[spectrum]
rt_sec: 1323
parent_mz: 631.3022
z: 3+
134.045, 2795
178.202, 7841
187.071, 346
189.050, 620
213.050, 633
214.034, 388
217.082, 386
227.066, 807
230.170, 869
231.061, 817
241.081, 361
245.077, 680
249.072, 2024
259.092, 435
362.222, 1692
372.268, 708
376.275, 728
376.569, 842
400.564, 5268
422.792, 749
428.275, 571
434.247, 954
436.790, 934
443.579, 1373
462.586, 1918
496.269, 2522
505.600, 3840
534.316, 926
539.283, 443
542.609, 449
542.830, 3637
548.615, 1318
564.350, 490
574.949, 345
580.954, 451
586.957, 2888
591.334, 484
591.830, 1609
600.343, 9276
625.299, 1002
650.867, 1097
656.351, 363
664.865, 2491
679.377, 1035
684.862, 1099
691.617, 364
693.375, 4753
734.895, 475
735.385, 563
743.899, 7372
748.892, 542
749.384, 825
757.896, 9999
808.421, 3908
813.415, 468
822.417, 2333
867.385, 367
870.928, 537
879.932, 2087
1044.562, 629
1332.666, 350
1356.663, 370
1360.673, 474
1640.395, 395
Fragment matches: y1 at 134.045 | int EG at 187.071 | int DE-CO at 217.082 | int DE-H2O at 227.066 | cleaved tag at 230.170 | y2-H2O at 231.061 | int EE-H2O at 241.081 | int DE at 245.077 | y2 at 249.072 | int EE at 259.092 | b2++ at 372.268 | b3-NH3++ at 428.275 | b3++ at 436.790 | b5-NH3++ at 534.316 | b5++ at 542.830 | b6-H2O++ at 591.334 | b6-NH3++ at 591.830 | b6++ at 600.343 | precursor-H2O+++ at 625.299 | b7-NH3++ at 656.351 | b7++ at 664.865 | b8-NH3++ at 684.862 | b8++ at 693.375 | b9-H2O++ at 748.892 | b9-NH3++ at 749.384 | b9++ at 757.896 | b10-H2O++ at 813.415 | b10++ at 822.417 | b11-H2O++ at 870.928 | b11++ at 879.932
Peptide: (+229.16)-K(+229.16)REPDDEGEEDD
Probability correct: 99%
Precursor error: -0.1 ppm
Taxon: Mus musculus
Precursor neutral mass: 1890.885 Da

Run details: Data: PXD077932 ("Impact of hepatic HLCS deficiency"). Source species: Mus musculus. Sample conditions: run type: fraction series; material: liver; genotype: Hlcs floxed; time: 24 h fasted; tmt mix: eGFP-injected control and iCre-injected Hlcs liver knockout; fraction: 24. Proteolytic enzyme: trypsin. Peptides were fragmented with HCD and the spectra were recorded on Orbitrap Fusion Lumos.